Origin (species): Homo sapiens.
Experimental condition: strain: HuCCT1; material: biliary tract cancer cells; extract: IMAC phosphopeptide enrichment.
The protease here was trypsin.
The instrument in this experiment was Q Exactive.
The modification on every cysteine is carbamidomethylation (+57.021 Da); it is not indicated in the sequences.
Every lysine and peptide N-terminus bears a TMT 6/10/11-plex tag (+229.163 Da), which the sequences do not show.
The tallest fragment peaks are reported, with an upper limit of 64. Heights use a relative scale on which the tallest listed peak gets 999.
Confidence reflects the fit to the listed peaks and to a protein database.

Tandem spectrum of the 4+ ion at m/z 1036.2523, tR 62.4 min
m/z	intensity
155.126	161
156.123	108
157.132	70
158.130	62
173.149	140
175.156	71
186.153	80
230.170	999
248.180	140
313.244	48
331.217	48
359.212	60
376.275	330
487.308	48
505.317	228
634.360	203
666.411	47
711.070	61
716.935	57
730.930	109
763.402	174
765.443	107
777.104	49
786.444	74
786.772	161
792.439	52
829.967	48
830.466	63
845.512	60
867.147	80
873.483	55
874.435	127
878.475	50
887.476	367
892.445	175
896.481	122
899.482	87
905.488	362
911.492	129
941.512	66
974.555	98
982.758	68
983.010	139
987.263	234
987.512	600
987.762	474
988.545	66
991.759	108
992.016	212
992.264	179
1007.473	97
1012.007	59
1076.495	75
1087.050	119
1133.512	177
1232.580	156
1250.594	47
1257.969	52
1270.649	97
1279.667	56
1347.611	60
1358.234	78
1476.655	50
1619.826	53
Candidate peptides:
1. EKEEKES(ph)EDKPEIEDVGS(ph)DEEEEK - 0.99
Calculated mass: 4140.9779 Da; Explained intensity: 46%; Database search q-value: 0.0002; Protein's organism: Homo sapiens; Observed mass: 4140.980 Da; Residues the ladder does not order: K2-E3, S7-S18
Peak assignments:
whole tag 230.170
a1 331.217
b1 359.212
y1 376.275
y2-H2O 487.308
y2 505.317
y3 634.360
b5²⁺ 666.411
b6²⁺ 730.930
y4 763.402
b7-H3PO4²⁺ 765.443
b8-H3PO4²⁺ 829.967
b8-H3PO4²⁺ 13C 830.466
b3 845.512
y5-H2O 874.435
b9-H3PO4²⁺ 887.476
y5 892.445
b4 974.555
y6 1007.473
y7-H3PO4 1076.495
y15-H3PO4²⁺ 1087.050
y8-H3PO4 1133.512
y9-H3PO4 1232.580
y10-H3PO4 1347.611
y11-H3PO4 1476.655